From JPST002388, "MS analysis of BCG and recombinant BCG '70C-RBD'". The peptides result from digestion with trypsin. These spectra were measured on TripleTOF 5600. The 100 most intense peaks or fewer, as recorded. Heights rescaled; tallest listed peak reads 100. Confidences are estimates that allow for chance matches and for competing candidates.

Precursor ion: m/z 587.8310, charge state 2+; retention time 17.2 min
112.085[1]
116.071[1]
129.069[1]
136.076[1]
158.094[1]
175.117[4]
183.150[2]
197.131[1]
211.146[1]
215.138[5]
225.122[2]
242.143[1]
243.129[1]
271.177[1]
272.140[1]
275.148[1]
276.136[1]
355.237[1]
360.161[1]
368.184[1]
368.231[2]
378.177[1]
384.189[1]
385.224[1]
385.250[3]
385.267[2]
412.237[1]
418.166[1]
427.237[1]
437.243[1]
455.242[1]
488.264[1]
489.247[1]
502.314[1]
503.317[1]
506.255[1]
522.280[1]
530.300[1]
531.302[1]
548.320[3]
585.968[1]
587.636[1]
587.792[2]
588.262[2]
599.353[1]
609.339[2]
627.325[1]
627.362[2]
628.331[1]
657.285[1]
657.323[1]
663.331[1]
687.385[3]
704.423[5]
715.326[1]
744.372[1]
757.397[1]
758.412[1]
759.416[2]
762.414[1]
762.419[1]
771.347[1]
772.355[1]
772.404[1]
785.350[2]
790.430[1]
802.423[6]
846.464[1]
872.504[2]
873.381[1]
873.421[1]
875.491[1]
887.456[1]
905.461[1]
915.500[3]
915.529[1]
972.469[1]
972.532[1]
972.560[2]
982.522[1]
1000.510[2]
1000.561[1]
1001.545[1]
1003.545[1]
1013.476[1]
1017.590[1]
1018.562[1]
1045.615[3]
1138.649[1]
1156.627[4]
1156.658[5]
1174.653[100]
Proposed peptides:
  ELIDRYPLR 99%
Modified residues: none; Formula: C53H87N15O15; Theoretical neutral mass: 1173.6506 Da; Precursor error: -2.7 ppm; Share of listed intensity explained: 66%; Backbone bonds with an ion: 7 of 8; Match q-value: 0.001; Observed mass: 1173.647 Da; Order not shown by the fragments: I3-D4
Assigned peaks: 112.085 is R-NH3 immonium, 136.076 is Y immonium, 158.094 is y1-NH3, 175.117 is y1, 215.138 is a2, 225.122 is b2-H2O, 243.129 is b2, 271.177 is y2-NH3, 368.231 is y3-NH3, 385.250 is y3, 548.320 is y4, 609.339 is b5-H2O, 687.385 is y5-NH3, 704.423 is y5, 772.404 is b6-H2O, 802.423 is y6-NH3, 887.456 is b7, 915.500 is y7-NH3, 982.522 is b8-H2O, 1045.615 is y8, 1174.653 is prec